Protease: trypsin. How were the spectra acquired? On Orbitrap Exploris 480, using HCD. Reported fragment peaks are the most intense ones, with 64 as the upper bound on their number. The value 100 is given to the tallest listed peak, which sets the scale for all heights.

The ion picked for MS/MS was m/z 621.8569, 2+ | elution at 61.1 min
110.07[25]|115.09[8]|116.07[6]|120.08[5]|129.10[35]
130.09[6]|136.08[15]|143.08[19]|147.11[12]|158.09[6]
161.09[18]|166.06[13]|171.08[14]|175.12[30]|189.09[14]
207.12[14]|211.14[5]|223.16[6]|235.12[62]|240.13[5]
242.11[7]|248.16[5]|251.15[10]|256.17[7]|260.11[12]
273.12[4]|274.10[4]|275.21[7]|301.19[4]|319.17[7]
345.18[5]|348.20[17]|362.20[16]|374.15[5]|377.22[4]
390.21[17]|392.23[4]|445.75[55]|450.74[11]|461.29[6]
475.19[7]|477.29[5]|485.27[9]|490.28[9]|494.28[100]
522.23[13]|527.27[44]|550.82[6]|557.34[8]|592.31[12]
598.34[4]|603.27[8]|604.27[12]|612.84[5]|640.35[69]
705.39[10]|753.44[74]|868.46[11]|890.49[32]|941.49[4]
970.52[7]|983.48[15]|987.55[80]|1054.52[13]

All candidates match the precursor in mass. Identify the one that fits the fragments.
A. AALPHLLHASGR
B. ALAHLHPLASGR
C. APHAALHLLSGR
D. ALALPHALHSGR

A, namely AALPHLLHASGR.

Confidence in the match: very high, 99%
Identified fragments: immonium H 110.07, a2 115.09, b2 143.08, y1-NH3 158.09, y1 175.12, int(PH-CO) 207.12, int(LP) 211.14, int(HL-CO) 223.16, int(PH) 235.12, int(HL) 251.15, b3 256.17, y3 319.17, int(LPH) 348.20, y7^2 377.22, y4 390.21, y8^2 445.75, int(LPHL) 461.29, y9-H2O^2 485.27, b5 490.28, y9^2 494.28, y5 527.27, y10^2 550.82, int(PHLLH) 598.34, precursor-H2O^2 612.84, y6 640.35, y7 753.44, y8 890.49, y9-NH3 970.52, y9 987.55